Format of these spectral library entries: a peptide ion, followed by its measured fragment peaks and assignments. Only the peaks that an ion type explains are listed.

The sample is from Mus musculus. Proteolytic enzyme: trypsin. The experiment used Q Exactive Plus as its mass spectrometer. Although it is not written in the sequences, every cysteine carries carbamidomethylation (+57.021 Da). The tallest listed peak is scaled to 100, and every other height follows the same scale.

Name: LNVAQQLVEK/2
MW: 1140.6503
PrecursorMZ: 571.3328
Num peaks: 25
84.045 13 E-18 immonium
84.081 11 K-17 immonium
86.097 100 L/I immonium
101.071 12 Q immonium
102.055 7 E immonium
129.102 12 y1-18
130.086 7 y1-17
147.113 14 y1
171.113 12 internal VA
186.124 8 internal NV-28
200.139 9 a2
211.108 13 b2-17
214.118 19 internal NV
228.134 57 b2
258.145 6 y2-18
276.155 7 y2
327.203 8 b3
375.223 7 y3
441.246 6 internal AQQL
488.308 6 y4
616.364 7 y5
727.401 6 y6-17
744.423 8 y6
815.460 28 y7
914.527 13 y8
Posterior probability: 99%

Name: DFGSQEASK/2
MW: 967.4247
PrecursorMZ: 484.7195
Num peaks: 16
84.045 9 E-18 immonium
84.081 39 K-17 immonium
88.040 9 a1
101.071 10 Q immonium
102.055 7 E immonium
120.081 41 F immonium
129.102 63 y1-18
130.086 15 y1-17
147.112 18 y1
234.145 7 y2
235.107 100 a2
263.102 7 b2
305.181 9 y3
434.223 5 y4
649.315 7 y6
706.334 43 y7
Posterior probability: 99%

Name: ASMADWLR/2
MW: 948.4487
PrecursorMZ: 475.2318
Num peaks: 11
86.097 100 L/I immonium
104.053 71 M immonium
131.081 16 a2
159.076 13 b2
159.091 17 W immonium
175.119 30 y1
271.175 9 y2-17
272.105 10 b3-18
589.307 29 y4
660.345 50 y5
791.381 17 y6
Posterior probability: 99%

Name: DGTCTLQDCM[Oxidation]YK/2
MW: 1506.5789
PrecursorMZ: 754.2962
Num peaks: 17
129.102 47 y1-18
130.086 30 y1-17
133.043 50 C(cam) immonium
145.061 20 a2
147.113 31 y1
173.054 20 b2
262.085 26 internal TC
274.103 29 b3
617.231 29 y4
668.271 31 y10^2
732.264 94 y5
796.319 40 y6-64
843.296 44 y6-17
860.324 88 y6
909.405 37 y7-64
973.404 100 y7
1074.446 83 y8
Posterior probability: 99%

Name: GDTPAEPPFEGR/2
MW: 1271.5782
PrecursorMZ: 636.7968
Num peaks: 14
120.081 5 F immonium
175.120 5 y1
232.140 9 y2
298.139 20 internal PAE
351.682 15 y6^2
424.182 6 b5-18
500.247 9 y9^2
553.225 8 b6-18
605.303 12 y5
685.330 5 y6-17
702.356 100 y6
831.399 12 y7
902.434 13 y8
999.485 14 y9
Posterior probability: 99%